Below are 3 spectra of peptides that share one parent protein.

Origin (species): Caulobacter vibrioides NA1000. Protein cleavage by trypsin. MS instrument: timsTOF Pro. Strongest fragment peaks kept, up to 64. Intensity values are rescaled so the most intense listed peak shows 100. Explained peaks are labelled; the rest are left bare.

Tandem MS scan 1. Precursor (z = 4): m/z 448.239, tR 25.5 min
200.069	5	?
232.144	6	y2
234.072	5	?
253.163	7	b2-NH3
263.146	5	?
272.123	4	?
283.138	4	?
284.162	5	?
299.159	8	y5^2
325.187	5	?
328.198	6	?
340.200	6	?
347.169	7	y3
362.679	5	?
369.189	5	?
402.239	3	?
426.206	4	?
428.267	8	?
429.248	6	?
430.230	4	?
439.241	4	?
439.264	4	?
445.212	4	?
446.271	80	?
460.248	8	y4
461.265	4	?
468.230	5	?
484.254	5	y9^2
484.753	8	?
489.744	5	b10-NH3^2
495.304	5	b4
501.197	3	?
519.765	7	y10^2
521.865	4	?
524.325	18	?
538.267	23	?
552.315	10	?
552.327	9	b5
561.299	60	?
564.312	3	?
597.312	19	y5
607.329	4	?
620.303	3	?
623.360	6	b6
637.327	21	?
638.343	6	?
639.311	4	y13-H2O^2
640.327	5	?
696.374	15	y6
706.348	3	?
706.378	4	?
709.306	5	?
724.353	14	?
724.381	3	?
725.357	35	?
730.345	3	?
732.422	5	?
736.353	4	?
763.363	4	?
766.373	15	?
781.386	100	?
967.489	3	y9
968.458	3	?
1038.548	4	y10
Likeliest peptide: IRPQGAEAGDVVHLDGR
Assignment confidence: near certain, 99%

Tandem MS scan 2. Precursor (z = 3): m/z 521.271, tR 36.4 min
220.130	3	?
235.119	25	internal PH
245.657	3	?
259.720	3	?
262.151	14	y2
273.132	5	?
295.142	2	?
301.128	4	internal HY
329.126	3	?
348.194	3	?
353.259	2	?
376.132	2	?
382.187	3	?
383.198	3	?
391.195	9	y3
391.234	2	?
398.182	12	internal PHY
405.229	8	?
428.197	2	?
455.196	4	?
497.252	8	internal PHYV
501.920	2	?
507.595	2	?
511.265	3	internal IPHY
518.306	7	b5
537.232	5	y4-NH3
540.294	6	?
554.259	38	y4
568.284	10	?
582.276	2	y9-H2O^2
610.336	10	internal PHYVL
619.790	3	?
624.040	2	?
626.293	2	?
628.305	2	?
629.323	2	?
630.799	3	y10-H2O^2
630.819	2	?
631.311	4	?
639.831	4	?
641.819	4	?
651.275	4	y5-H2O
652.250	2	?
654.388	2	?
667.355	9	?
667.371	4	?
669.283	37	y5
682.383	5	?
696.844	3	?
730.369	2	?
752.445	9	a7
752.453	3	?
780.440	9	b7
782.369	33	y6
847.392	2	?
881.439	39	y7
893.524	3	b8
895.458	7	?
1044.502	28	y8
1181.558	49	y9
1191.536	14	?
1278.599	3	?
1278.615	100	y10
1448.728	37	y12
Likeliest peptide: IGIPHYVLDYESR
Assignment confidence: near certain, 99%

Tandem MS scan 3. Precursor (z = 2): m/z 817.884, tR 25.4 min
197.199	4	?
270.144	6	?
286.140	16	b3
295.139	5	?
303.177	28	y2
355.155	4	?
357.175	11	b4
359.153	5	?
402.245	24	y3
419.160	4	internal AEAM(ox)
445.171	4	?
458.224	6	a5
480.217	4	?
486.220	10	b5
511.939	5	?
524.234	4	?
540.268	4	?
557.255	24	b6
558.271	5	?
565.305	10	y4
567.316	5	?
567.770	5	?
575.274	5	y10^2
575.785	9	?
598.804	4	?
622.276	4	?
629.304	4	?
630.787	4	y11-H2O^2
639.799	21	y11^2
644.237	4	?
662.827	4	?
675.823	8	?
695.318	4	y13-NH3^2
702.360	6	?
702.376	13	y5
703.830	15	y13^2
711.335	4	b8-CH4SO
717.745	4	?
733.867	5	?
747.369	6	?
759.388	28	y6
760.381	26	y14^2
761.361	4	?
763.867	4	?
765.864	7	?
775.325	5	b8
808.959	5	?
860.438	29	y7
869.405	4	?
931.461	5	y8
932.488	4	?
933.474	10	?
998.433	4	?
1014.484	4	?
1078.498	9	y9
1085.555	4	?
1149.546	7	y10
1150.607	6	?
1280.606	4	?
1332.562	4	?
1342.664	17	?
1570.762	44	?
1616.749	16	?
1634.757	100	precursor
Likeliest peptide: DLGAEAM(ox)ATGHYVQR
Assignment confidence: near certain, 99%

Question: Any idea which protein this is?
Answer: tRNA-specific 2-thiouridylase MnmA (mnmA, P58074).

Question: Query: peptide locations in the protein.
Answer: IGIPHYVLDYESR (73-85), DLGAEAMATGHYVQR (125-139), IRPQGAEAGDVVHLDGR (223-239).

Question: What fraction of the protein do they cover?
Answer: Coverage 12% (45/383 residues).